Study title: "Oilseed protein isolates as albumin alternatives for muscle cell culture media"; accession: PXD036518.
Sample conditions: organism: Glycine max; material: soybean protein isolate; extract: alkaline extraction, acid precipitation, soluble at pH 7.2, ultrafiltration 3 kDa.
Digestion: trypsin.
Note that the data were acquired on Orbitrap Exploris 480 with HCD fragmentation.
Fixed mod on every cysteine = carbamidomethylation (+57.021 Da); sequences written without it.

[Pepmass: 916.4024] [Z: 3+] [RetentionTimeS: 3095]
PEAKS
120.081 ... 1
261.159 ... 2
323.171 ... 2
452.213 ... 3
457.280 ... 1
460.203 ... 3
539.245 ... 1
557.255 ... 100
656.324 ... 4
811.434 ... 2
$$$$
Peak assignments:
m/z 120.081: imm F
Peptide matches:
1. LVFCPQQAEDDKCGDIGISIDHDD, probability 40%
2. other, probability 60%
Measured neutral mass: 2746.185 Da